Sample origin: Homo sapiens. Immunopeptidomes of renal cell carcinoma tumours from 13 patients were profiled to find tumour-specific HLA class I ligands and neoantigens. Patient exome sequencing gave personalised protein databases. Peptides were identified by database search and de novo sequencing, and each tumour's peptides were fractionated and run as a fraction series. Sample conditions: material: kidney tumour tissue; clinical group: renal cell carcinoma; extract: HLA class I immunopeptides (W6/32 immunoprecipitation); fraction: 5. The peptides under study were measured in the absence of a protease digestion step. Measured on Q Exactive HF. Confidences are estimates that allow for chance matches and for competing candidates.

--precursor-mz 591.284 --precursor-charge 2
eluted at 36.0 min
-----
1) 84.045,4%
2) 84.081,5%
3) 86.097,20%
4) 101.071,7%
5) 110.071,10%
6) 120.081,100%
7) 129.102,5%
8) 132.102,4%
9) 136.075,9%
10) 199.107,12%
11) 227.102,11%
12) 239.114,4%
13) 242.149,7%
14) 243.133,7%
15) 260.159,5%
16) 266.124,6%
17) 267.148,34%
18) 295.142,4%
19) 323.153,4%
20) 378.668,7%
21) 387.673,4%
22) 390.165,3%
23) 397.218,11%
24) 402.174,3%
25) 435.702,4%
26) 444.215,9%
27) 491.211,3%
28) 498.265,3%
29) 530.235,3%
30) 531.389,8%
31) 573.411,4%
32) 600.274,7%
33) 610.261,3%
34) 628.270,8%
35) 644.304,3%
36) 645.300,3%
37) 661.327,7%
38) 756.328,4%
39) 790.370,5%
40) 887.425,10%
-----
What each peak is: {"132.102": "y1 +L", "260.159": "y2 +Q", "397.218": "y3 +H", "498.265": "y4 +T", "661.327": "y5 +Y", "790.370": "y6 +E", "887.425": "y7 +P", "444.215": "y7^2", "295.142": "b2 +FF", "242.149": "y2-18", "243.133": "y2-17", "644.304": "y5-17", "435.702": "y7-17^2", "267.148": "a2", "199.107": "int PE-28", "227.102": "int PE", "239.114": "int TH", "266.124": "int HQ", "390.165": "int PEY", "402.174": "int YTH", "491.211": "int PEYT", "530.235": "int YTHQ", "628.270": "int PEYTH", "756.328": "int PEYTHQ", "84.045": "imm E-18", "86.097": "imm L/I", "101.071": "imm Q", "110.071": "imm H", "120.081": "imm F", "136.075": "imm Y"}
Possible peptides:
* FFPEYTHQL	high, 99%
Mods: none
Calculated mass: 1180.5553 Da
Matched intensity: 86%
Cleavages seen: 7 of 8
Species: Homo sapiens